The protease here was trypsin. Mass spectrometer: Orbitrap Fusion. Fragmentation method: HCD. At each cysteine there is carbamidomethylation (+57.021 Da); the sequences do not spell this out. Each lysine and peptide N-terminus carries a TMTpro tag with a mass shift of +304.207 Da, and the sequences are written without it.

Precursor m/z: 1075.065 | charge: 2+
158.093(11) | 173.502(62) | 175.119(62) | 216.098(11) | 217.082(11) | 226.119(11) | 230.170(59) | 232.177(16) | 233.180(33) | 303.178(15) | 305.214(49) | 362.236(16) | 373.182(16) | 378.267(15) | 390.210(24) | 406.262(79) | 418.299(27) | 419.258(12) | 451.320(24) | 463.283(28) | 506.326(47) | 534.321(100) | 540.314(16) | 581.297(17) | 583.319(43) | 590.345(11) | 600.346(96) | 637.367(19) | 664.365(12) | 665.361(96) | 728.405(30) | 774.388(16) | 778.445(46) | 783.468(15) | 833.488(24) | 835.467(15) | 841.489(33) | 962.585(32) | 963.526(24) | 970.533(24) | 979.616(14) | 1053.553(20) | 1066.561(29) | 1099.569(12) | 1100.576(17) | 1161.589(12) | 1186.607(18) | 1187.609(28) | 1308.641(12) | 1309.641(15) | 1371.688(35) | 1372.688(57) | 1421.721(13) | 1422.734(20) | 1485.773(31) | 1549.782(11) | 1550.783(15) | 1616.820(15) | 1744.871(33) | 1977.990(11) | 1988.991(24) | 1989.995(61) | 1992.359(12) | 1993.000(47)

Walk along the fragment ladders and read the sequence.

Precursor m/z 1075.065, charge 2+, neutral mass 2148.115 Da.

y series from the C-terminal end, starting value H2O + H+ (19.018):
y1 175.119: +156.101 = R
y2 303.178: +128.059 = Q
y3 390.210: +87.032 = S
y5 600.346: +210.136 = a gap (could be L/I + P, in either order)
y6 728.405: +128.059 = Q
y7 841.489: +113.084 = L/I
y8 970.533: +129.044 = E
y9 1099.569: +129.036 = E
y10 1186.607: +87.038 = S
y12 1371.688: +185.081 = a gap (could be A + N, or G + Q, in either order)
Taking the last y ion from MH+ leaves 777.43 = unidentified residues

b ions read from the N-terminal end; the starting point is a proton (1.007):
b1 406.262: +405.255 = T with the terminal +304.21
b2 463.283: +57.021 = G
b3 534.321: +71.038 = A
b4 665.361: +131.040 = M
b5 778.445: +113.084 = L/I
b6 835.467: +57.022 = G
b7 963.526: +128.059 = Q
b? 1308.641: +345.115 = unidentified residues
b? 1421.721: +113.080 = L/I
b? 1549.782: +128.061 = Q

From these steps alone: TGAMLGQSEELQ(210.136 Da)SQR. Any L could be I.

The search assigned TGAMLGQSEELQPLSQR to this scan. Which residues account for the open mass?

210.136 = PL (calculated 210.137)
The peptide's calculated mass is 2148.117 Da.

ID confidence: very strong
Fragment assignments:
158.093: y1-NH3
175.119: y1
216.098: int(QS)
217.082: int(SE)
226.119: int(QP)
303.178: y2
305.214: intact tag
373.182: y3-NH3
378.267: a1
390.210: y3
406.262: b1
463.283: b2
506.326: a3
534.321: b3
583.319: y5-NH3
600.346: y5
637.367: a4
665.361: b4
728.405: y6
778.445: b5
835.467: b6
841.489: y7
963.526: b7
970.533: y8
1066.561: parent-NH3++
1099.569: y9
1161.589: b9-H2O
1186.607: y10
1308.641: b10
1309.641: b10 isotope
1371.688: y12
1372.688: y12 isotope
1421.721: b11
1422.734: b11 isotope
1549.782: b12
1550.783: b12 isotope